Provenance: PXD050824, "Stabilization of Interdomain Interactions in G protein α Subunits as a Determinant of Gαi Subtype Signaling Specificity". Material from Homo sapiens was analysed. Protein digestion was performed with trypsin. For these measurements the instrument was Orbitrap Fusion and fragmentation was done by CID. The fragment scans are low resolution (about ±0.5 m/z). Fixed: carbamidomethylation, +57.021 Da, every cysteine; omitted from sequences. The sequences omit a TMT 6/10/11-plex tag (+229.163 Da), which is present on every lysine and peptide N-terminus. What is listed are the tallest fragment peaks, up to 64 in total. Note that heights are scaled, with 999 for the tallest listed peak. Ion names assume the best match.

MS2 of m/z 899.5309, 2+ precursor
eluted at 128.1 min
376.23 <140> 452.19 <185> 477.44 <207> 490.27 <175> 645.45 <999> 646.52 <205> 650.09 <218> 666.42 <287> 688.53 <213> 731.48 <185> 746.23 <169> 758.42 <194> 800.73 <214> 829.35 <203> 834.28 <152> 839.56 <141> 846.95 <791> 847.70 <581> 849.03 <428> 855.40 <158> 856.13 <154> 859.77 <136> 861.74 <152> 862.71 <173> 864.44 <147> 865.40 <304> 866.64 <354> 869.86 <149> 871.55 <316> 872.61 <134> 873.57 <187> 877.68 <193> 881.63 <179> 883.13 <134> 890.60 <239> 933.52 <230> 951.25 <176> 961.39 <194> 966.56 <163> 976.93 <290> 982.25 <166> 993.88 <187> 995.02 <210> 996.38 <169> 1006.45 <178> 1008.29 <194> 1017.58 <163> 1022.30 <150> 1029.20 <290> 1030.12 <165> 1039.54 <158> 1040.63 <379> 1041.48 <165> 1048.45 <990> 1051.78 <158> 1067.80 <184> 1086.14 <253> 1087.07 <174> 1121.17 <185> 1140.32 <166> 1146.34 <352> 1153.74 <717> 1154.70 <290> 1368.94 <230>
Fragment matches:
| m/z | ion |
|---|---|
| 376.23 | y1 |
| 477.44 | y2 |
| 645.45 | y4 |
| 646.52 | y4 isotope |
| 758.42 | y5 |
| 890.60 | prec-H2O²⁺ |
| 1040.63 | b8 |
| 1041.48 | b8 isotope |
| 1153.74 | b9 |
| 1154.70 | b9 isotope |
| 1368.94 | y11 |
Proposed peptide: TVTTGGFFIPATK
Estimated confidence: 99%
Could also be: none in contention
PTMs: only the fixed ones; Chemical formula: C79[13C]8H138N16[15N]2O22; Mass error: +1.7 ppm; Cleavages seen: 5 of 12; Source protein: Rho GTPase-activating protein 31 (ARHGAP31, Q2M1Z3); Location: 367-379; Species: Homo sapiens; Observed mass: 1797.047 Da; Residues whose order the peaks leave open: T1-V2, T3-F8, P10-A11